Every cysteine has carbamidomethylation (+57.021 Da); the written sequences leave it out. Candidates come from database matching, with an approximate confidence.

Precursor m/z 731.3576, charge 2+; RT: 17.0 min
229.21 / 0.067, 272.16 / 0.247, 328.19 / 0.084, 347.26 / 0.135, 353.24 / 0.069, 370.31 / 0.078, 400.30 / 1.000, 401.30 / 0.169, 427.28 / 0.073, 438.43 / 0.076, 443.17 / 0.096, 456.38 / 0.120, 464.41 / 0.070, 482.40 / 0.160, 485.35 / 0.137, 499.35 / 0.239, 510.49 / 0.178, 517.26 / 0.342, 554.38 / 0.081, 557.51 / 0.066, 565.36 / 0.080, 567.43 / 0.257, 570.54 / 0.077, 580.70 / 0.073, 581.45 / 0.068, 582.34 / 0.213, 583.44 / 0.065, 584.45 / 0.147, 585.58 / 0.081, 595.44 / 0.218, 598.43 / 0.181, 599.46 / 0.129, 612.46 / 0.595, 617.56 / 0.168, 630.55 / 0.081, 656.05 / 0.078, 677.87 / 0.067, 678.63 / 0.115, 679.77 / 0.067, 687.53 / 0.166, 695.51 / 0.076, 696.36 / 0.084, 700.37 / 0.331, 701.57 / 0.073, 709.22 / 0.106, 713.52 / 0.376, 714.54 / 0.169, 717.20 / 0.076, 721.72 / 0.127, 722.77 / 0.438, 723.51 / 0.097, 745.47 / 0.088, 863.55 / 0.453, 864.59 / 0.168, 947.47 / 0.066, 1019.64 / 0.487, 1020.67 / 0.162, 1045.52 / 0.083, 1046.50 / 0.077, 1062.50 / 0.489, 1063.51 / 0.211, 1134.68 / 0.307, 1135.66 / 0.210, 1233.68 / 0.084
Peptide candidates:
1. NNVDGVYNADPRK, probability 99%
Molecular formula: C61H96N20O22; Mass error: -0.1 ppm; Bond coverage: 7 of 12; Protein: Uridylate kinase (pyrH, O31749); Taxon: Bacillus subtilis; Measured neutral mass: 1460.701 Da; Order not fixed by the main ion series: G5-V6, N8-A9, P11-K13
Identified fragments: y3 (400.30); y6 (700.37); y7 (863.55); y9 (1019.64); y9^2+ (510.49); y10 (1134.68); y11 (1233.68); y11^2+ (617.56); b2 (229.21); b3 (328.19); b4 (443.17); b9 (947.47); b10 (1062.50); b6-NH3 (582.34); b7-NH3 (745.47); b10-NH3 (1045.52); prec-H2O^2+ (722.77); y3 M+1 (401.30); b6-NH3 M+1 (583.44); y6 M+1 (701.57); y7 M+1 (864.59); y9 M+1 (1020.67); b10 M+1 (1063.51); y10 M+1 (1135.66)

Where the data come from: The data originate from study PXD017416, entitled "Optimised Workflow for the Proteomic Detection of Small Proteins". The sample was obtained from Bacillus subtilis subsp. subtilis str. 168. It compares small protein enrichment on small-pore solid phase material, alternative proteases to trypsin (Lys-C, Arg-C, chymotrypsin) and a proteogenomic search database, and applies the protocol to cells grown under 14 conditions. Sample conditions: strain: 168 trp+; material: cells (intracellular proteins); extract: Lys-C digest; method: LTQ Orbitrap Elite, CID. The proteins were cleaved with trypsin. Fragment ions were generated by CID. Low-resolution MS/MS; allow 0.5 m/z on fragment masses.